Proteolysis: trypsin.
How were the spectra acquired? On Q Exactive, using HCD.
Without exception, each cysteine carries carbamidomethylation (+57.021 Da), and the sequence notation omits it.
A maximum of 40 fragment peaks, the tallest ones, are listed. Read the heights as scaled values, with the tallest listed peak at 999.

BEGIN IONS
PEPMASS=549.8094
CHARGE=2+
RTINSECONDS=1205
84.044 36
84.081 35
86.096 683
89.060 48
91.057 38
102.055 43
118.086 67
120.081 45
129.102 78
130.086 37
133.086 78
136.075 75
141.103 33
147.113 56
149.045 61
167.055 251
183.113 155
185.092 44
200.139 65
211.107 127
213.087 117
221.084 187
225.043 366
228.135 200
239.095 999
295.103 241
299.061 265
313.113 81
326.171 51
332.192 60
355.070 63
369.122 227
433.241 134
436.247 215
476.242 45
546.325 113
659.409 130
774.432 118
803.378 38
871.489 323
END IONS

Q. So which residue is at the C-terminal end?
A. The residue is lysine (K).

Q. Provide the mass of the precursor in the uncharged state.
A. The expression (m/z − 1.00728) × 2 evaluates to 1097.604 Da.

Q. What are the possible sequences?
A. LNPDLLTGGAK (high)

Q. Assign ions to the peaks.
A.
  147.11 y1+ +K
  332.19 y4+ +GGA
  433.24 y5+ +T
  546.33 y6+ +L
  659.41 y7+ +L
  774.43 y8+ +D
  871.49 y9+ +P
  436.25 y9++
  228.14 b2+ +LN
  129.10 y1-H2O+
  130.09 y1-NH3+
  211.11 b2-NH3+
  200.14 a2+
  326.17 internal-PDL
  84.08 immonium K-NH3
  86.10 immonium L/I

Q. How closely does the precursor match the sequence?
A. The calculated value is m/z 549.8113, and the resulting error is -3.5 ppm.

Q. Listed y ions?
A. y1, y4, y5, y6, y7, y8 and y9.

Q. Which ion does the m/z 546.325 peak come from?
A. m/z 546.325 represents y6+, namely the last 6 residues (LTGGAK), charge 1+.

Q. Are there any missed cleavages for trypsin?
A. The peptide contains none.